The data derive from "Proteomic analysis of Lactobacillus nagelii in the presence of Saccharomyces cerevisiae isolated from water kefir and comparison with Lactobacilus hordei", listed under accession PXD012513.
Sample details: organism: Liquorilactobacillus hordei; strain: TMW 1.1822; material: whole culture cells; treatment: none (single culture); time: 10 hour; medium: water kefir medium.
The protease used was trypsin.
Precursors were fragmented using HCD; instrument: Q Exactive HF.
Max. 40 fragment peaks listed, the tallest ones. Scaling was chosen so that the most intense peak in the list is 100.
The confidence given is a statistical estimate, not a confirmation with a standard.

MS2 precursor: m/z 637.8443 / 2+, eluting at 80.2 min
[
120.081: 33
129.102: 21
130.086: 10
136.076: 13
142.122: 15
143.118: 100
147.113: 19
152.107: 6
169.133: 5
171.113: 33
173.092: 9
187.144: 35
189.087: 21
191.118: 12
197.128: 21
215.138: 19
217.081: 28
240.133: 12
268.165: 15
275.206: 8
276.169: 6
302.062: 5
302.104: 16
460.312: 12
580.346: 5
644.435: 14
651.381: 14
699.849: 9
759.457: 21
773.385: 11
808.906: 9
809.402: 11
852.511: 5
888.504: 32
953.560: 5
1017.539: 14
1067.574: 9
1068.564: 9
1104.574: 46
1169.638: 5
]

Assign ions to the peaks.
129.102 y_1-H2O, 130.086 y_1-NH3, 143.118 a_2, 147.113 y_1, 171.113 b_2, 187.144 int. LT-CO, 189.087 int. SE-CO, 197.128 int. LT-H2O, 215.138 int. LT, 217.081 int. SE, 240.133 b_3-H2O, 460.312 y_4, 644.435 y_6, 759.457 y_7, 888.504 y_8, 1017.539 y_9, 1104.574 y_10

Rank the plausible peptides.
  GISEEDALTLVK: firm

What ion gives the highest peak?
That peak, m/z 143.118, is a_2: the first 2 residues (GI), charge 1+, minus CO.

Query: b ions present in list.
b2.

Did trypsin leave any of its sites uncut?
No missed sites.

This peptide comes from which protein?
Cell wall elongation regulator TseB-like domain-containing protein (BSQ49_04800, A0A3Q8CK45, Liquorilactobacillus hordei), residues 102 to 113.